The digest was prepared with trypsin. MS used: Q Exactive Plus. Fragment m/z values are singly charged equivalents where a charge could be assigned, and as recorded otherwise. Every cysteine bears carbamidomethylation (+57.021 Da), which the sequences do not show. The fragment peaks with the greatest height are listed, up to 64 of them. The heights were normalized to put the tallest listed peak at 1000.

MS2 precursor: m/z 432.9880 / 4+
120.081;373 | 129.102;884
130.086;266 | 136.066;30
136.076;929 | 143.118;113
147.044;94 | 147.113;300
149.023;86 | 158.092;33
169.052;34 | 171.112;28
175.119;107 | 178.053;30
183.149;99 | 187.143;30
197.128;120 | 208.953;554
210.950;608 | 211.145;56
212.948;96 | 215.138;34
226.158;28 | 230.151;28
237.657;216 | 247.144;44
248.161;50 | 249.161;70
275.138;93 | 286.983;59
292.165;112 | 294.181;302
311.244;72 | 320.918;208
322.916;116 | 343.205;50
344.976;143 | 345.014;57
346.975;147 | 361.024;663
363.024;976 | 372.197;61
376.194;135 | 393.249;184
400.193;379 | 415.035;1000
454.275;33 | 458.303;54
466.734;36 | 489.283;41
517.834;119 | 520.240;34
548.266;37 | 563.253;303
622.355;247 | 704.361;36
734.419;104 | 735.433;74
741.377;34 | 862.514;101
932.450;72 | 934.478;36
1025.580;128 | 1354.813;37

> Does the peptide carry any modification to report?
None to report.

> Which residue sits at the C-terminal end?
K (lysine).

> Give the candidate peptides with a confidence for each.
YKPISDYKNNLVFK
Confidence: very strong

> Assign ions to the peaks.
mz,ion
147.11,y1
294.18,y2
393.25,y3
197.13,y3++
734.42,y6
862.51,y7
1025.58,y8
292.17,b2
704.36,b6
129.10,y1-H2O
130.09,y1-NH3
275.14,b2-NH3
120.08,Imm-F
136.08,Imm-Y

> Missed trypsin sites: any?
Missed sites: 1, after K8.

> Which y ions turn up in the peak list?
y1, y2, y3, y6, y7 and y8.

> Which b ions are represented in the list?
b2 and b6.